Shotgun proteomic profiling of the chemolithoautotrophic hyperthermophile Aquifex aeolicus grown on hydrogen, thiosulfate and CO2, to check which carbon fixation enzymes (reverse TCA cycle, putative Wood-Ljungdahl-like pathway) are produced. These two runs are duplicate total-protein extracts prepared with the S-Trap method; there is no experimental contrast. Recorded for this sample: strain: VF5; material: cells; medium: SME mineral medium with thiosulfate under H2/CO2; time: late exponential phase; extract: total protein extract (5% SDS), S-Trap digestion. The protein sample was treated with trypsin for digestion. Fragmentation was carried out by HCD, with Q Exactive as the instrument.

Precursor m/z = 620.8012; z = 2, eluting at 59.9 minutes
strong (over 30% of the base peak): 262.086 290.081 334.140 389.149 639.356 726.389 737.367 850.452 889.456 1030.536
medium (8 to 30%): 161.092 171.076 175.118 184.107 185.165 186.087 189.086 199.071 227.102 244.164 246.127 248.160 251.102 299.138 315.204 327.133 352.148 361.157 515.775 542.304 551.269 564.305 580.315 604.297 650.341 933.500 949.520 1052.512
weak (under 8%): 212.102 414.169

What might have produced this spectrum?
* TSYYSPGGPGVR, confident, 99%

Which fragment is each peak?
a2 = 161.092; b2-H2O = 171.076; y1 = 175.118; b2 = 189.086; int PGG = 212.102; int SY = 251.102; int YY-CO = 299.138; int YY = 327.133; b3-H2O = 334.140; b3 = 352.148; y6 = 542.304; y7 = 639.356; y8 = 726.389; y9 = 889.456; y10 = 1052.512

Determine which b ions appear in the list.
b2 and b3.

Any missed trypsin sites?
There are none.

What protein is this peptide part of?
Biotin carboxylase (accC2, O67449), residues 356 to 367.